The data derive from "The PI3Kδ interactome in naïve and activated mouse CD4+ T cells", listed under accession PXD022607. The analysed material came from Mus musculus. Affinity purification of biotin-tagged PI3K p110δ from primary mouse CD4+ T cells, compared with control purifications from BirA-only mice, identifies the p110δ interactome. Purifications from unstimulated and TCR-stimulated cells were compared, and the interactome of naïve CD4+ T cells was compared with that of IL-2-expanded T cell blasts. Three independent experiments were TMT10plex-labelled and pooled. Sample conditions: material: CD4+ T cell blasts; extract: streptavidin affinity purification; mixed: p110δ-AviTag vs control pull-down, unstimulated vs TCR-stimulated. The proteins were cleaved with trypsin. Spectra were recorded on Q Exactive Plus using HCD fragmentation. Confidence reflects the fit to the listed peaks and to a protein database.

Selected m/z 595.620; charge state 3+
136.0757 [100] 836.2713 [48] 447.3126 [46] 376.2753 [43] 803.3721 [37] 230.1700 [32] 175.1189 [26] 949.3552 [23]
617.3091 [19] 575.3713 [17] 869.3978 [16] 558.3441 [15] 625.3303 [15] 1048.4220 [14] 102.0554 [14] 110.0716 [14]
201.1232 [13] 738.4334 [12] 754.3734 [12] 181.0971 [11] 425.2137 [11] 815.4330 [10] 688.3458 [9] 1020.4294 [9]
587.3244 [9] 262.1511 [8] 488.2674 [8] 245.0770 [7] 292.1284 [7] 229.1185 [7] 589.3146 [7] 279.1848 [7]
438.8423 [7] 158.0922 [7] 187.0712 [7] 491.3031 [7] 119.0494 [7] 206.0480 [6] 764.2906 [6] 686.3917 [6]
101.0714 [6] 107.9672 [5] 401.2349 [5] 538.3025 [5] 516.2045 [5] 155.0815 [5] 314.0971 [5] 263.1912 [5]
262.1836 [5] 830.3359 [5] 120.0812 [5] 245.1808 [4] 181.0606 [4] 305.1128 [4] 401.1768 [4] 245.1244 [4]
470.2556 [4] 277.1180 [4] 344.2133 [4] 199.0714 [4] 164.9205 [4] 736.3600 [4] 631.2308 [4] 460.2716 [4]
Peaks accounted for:
m/z 175.1189: y1 +R
m/z 262.1511: y2 +S
m/z 425.2137: y3 +Y
m/z 538.3025: y4 +L
m/z 625.3303: y5 +S
m/z 754.3734: y6 +E
m/z 869.3978: y7 +D
m/z 344.2133: b1 +[+229.1629]-N
m/z 401.2349: b2 +G
m/z 488.2674: b3 +S
m/z 617.3091: b4 +E
m/z 688.3458: b5 +A
m/z 803.3721: b6 +D
m/z 158.0922: y1-NH3
m/z 245.1244: y2-NH3
m/z 736.3600: y6-H2O
m/z 470.2556: b3-H2O
m/z 460.2716: a3
m/z 589.3146: a4
m/z 102.0554: immonium E
m/z 136.0757: immonium Y
m/z 230.1700: intact tag
Proposed peptides:
* [+229.1629]-NGSEADIDESLYSR (prob. 99%)
Mods: a TMT 6/10/11-plex tag on the N-terminus | Chemical formula: C71[13C]4H118N19[15N]O30 | Calculated monoisotopic mass: 1783.8427 Da | Share of listed intensity explained: 45% | Backbone bonds with an ion: 13 of 13 | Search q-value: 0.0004 | Observed mass: 1783.838 Da | Order taken from the database: none